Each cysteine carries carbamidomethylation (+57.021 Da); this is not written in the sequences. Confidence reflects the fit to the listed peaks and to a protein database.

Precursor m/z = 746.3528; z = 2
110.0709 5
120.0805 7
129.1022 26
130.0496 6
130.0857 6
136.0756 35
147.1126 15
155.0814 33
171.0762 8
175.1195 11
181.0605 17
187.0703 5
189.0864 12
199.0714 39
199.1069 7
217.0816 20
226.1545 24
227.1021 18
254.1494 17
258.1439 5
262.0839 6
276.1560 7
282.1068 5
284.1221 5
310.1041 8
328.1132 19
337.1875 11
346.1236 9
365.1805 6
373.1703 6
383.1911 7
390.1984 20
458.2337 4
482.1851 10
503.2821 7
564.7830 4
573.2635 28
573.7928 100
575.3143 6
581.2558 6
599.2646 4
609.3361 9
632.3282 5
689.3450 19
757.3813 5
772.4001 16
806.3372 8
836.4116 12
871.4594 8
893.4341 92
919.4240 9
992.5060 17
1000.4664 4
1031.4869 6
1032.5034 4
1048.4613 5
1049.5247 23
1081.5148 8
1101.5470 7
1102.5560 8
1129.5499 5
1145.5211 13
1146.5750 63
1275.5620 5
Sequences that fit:
1) ESEPGVGFDALNEK - 99%
Calculated mass: 1490.6889 Da; Precursor mass error: +1.4 ppm; Intensity explained: 72%; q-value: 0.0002; Residues the ladder does not order: E1-S2, D9-A10
Peak annotations: 120.0805 is Imm-F, 129.1022 is y1-H2O, 130.0857 is y1-NH3, 147.1126 is y1, 155.0814 is internal-PG, 187.0703 is internal-DA, 189.0864 is a2, 199.0714 is b2-H2O, 199.1069 is internal-EP-CO, 217.0816 is b2, 227.1021 is internal-EP, 254.1494 is internal-PGV, 258.1439 is y2-H2O, 276.1560 is y2, 284.1221 is internal-EPG, 328.1132 is b3-H2O, 346.1236 is b3, 373.1703 is y3-NH3, 383.1911 is internal-EPGV, 390.1984 is y3, 482.1851 is b5-H2O, 503.2821 is y4, 564.7830 is y11-H2O^2, 573.2635 is internal-PGVGFD, 573.7928 is y11^2, 581.2558 is b6-H2O, 599.2646 is b6, 689.3450 is y6, 836.4116 is y7, 893.4341 is y8, 992.5060 is y9, 1032.5034 is y10-NH3, 1049.5247 is y10, 1129.5499 is y11-NH3, 1146.5750 is y11

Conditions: The peptides come from proteins digested with trypsin.